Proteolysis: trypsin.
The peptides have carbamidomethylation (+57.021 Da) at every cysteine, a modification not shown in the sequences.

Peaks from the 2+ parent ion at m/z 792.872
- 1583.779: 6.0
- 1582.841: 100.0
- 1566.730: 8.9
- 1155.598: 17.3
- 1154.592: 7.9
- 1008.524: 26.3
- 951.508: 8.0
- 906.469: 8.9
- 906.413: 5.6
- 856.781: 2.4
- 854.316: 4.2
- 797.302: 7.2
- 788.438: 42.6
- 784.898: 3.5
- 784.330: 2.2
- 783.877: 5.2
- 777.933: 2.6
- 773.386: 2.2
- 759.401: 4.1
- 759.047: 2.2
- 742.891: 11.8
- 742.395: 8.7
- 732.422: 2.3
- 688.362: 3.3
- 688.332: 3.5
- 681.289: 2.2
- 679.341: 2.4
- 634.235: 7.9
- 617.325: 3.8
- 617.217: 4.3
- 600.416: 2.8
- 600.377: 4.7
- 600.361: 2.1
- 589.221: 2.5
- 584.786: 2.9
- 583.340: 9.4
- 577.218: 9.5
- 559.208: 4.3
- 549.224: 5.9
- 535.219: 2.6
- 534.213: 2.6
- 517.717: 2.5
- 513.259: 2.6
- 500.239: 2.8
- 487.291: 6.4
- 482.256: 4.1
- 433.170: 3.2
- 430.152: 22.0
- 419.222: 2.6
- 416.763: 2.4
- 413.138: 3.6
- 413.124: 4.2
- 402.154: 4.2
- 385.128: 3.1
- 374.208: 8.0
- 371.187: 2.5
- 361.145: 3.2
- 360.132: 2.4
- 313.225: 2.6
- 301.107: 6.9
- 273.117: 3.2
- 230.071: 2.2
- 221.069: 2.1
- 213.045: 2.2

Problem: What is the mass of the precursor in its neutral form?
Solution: 1583.729 Da, the result of (m/z minus 1.00728) times 2.

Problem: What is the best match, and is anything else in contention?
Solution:
1. DNAEFGYGMLLAQR [very strong]

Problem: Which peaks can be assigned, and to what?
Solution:
y7	788.438
y9	1008.524
b4	430.152
y10	1155.598
b5	577.218
y5-17	583.340
y8	951.508
y3	374.208
b6	634.235
b7	797.302
b3	301.107
y4	487.291
a5	549.224
precursor-18^2	783.877
y5	600.377
b5-18	559.208
b6-17	617.217
a4	402.154
b8	854.316
b4-17	413.124
a3	273.117
b2	230.071
b2-17	213.045

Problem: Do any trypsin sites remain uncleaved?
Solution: Missed cleavages: none.

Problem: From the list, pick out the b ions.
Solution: b2, b3, b4, b5, b6, b7 and b8.

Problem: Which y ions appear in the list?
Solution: y3, y4, y5, y7, y8, y9 and y10.

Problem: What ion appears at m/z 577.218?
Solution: That peak, m/z 577.218, is b5: the first 5 residues (DNAEF), charge 1+.